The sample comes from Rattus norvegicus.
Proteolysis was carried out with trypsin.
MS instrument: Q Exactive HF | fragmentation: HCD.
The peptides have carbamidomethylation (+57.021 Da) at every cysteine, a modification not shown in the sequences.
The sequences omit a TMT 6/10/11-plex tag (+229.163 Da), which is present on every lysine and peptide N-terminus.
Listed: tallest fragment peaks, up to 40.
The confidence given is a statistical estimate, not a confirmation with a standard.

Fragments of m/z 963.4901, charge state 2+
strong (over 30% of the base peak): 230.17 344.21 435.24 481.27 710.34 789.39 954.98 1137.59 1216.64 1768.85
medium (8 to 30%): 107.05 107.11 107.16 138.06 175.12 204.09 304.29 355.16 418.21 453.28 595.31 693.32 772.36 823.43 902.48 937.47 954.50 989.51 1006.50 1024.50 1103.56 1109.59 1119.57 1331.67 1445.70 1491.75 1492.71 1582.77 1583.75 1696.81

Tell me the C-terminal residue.
It is arginine (R).

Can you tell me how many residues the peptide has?
Residues: 14.

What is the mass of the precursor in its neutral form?
1924.966 Da = 2 × (m/z − 1.00728).

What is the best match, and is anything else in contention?
#1 NHNDLNSLPQEPYR (confident, 99%)

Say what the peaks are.
y1 (175.12) | tag ion (230.17) | b1 (344.21) | internal PQE (355.16) | y3-NH3 (418.21) | y3 (435.24) | a2 (453.28) | b2 (481.27) | b3 (595.31) | b4-NH3 (693.32) | b4 (710.34) | y6-NH3 (772.36) | y6 (789.39) | b5 (823.43) | y7 (902.48) | b6 (937.47) | precursor-NH3++ (954.98) | y8 (989.51) | b7-H2O (1006.50) | b7 (1024.50) | y9 (1103.56) | a8 (1109.59) | b8-H2O (1119.57) | b8 (1137.59) | y10 (1216.64) | y11 (1331.67) | y12 (1445.70) | b11 (1491.75) | y13 (1582.77)

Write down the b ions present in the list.
b1, b2, b3, b4, b5, b6, b7, b8 and b11.